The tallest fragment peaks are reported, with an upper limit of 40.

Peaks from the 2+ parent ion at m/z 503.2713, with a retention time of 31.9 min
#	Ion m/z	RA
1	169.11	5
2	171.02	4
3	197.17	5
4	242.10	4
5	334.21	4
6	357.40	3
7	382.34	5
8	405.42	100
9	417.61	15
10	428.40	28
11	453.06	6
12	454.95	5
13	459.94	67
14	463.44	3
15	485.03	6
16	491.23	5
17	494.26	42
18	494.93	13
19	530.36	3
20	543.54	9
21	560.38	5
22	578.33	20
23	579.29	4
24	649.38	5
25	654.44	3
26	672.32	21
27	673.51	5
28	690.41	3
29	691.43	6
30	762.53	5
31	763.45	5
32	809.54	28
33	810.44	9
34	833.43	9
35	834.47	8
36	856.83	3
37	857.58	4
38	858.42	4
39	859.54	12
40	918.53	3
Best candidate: PVHEDAPLK (secure, 99%)
Molecular formula: C45H72N12O14 | Calculated monoisotopic mass: 1004.5291 Da | Explained intensity: 63% | Measured neutral mass: 1004.528 Da | Cleavage: one end was not made by the enzyme | Order not shown by the fragments: P7-L8
Fragment ions:
- 357.40: y3
- 428.40: y4
- 543.54: y5
- 672.32: y6
- 809.54: y7
- 405.42: y7++
- 454.95: y8++
- 197.17: b2
- 334.21: b3
- 463.44: b4
- 578.33: b5
- 649.38: b6
- 859.54: b8
- 654.44: y6-H2O
- 560.38: b5-H2O
- 494.26: precursor-H2O++
- 579.29: b5 isotope
- 673.51: y6 isotope
- 810.44: y7 isotope

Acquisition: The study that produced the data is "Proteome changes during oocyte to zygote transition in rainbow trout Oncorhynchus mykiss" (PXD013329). The sample under study is from Oncorhynchus mykiss. Proteolysis was carried out with trypsin. Instrument: LTQ Orbitrap Elite (fragmentation by CID). Expect fragment mass errors of up to 0.5 m/z.